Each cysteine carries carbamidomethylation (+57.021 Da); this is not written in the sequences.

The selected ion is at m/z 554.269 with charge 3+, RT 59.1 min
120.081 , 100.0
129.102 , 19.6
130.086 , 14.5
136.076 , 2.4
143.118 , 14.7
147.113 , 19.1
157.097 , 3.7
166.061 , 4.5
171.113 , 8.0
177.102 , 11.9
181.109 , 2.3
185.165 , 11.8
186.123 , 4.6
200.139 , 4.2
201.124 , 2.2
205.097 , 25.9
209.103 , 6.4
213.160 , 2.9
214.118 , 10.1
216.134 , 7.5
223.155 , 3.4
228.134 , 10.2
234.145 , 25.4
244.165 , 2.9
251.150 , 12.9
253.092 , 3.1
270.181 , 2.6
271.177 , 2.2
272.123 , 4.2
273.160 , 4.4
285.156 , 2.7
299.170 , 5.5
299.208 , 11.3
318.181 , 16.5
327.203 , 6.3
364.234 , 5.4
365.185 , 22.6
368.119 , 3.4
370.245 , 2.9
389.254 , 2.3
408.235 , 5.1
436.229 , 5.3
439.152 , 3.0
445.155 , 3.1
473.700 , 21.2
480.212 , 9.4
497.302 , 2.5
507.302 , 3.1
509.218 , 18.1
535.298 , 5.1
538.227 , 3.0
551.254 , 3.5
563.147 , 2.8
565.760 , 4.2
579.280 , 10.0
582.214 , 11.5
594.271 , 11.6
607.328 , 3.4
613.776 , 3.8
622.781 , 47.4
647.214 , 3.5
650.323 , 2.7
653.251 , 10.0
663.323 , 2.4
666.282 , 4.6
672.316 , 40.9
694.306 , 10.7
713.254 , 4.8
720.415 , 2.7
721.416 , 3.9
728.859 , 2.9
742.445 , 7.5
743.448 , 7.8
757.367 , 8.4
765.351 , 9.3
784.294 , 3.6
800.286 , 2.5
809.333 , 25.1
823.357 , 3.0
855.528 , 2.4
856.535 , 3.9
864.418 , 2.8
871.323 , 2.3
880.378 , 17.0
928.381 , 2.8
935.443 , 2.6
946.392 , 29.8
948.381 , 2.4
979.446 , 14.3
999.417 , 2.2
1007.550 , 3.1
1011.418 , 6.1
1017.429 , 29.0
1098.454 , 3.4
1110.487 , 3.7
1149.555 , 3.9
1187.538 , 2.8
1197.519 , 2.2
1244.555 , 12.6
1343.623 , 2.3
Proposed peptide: FGIVGGIAHDDVDMSK
ID confidence: 0.99
Other contenders: -
Modified residues: none | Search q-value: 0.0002 | Source protein: Pullulanase, type I (pulA, D8DXY8) | Residues the ladder does not order: none
Peak identities: 120.081 = imm. F, 129.102 = y1-H2O, 130.086 = y1-NH3, 143.118 = int. GI-CO, 147.113 = y1, 157.097 = int. VG, 171.113 = int. GI, 177.102 = a2, 181.109 = int. AH-CO, 185.165 = int. IV-CO, 205.097 = b2, 209.103 = int. AH, 213.160 = int. IV, 214.118 = int. VGG, 216.134 = y2-H2O, 228.134 = int. GGI, 234.145 = y2, 253.092 = int. HD, 270.181 = int. GIV, 299.170 = int. GGIA, 318.181 = b3, 327.203 = int. GIVG, 365.185 = y3, 368.119 = int. HDD, 445.155 = int. DDVD, 473.700 = y8²⁺, 480.212 = y4, 509.218 = y9²⁺, 565.760 = y10²⁺, 579.280 = y5, 594.271 = y11²⁺, 613.776 = y12-H2O²⁺, 622.781 = y12²⁺, 672.316 = y13²⁺, 694.306 = y6, 728.859 = y14²⁺, 757.367 = y15²⁺, 809.333 = y7, 928.381 = y8-H2O, 946.392 = y8, 999.417 = y9-H2O, 1017.429 = y9, 1187.538 = y11, 1244.555 = y12, 1343.623 = y13

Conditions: Biological source: Segatella baroniae B14. Proteins were digested with trypsin. Spectra from Q Exactive HF, fragmentation method HCD.